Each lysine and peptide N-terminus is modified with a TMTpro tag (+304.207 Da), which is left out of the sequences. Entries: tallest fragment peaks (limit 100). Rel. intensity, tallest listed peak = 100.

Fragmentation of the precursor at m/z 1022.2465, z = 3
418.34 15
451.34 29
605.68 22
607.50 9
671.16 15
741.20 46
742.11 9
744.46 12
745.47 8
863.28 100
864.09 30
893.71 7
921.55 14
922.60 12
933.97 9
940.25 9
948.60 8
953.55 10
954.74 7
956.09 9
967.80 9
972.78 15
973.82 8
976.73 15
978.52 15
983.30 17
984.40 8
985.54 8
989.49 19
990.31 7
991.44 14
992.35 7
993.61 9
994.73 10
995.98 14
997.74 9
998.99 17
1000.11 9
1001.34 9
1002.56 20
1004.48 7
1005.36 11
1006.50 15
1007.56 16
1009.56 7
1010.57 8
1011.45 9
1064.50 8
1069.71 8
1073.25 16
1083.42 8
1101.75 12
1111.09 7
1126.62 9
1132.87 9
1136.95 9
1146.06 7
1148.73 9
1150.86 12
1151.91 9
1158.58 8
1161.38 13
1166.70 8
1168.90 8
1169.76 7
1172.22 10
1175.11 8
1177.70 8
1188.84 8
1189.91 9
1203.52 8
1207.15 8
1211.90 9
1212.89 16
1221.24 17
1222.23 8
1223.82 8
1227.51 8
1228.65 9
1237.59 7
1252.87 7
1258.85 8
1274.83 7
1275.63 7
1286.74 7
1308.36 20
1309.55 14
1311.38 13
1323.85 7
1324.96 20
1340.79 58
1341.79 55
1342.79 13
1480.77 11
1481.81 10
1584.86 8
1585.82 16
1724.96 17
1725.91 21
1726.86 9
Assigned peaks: {"451.34": "y1 +K", "607.50": "y3 +GV", "953.55": "y7", "1286.74": "y10 +VFS", "1480.77": "y12 +PP", "741.20": "y12^2+", "1724.96": "y14 +PF", "863.28": "y14^2+", "998.99": "y17^2+ +TGI", "1161.38": "y20^2+ +PLD", "1211.90": "y21^2+ +T", "1275.63": "y22^2+ +Q", "418.34": "b1 +L", "744.46": "b4 +PQT", "1069.71": "b7 +PLD", "1227.51": "b9 +TG", "1340.79": "b10 +I", "1584.86": "b12 +PF", "1150.86": "b19^2+", "1323.85": "b10-NH3", "745.47": "b4 iso1", "1341.79": "b10 iso1", "1481.81": "y12 iso1", "1725.91": "y14 iso1"}
Candidate sequences:
- LPQTPLDTGIPFPPVFSTSSAGVK (confidence 0.99)
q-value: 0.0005 | Organism: Homo sapiens | Measured neutral mass: 3063.718 Da | Order taken from the database: P5-D7, T8-G9, P11-F12, V15-S17, T18-S19, S20-A21, G22-V23

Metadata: Sample source (organism): Homo sapiens. Experimental condition: strain: HEK293T; material: cultured cells; extract: AHA-labelled newly synthesized proteins, streptavidin enrichment. Digest: trypsin. Note that the data were acquired on Orbitrap Fusion Lumos with CID fragmentation. Fragment m/z values are accurate only to about 0.5.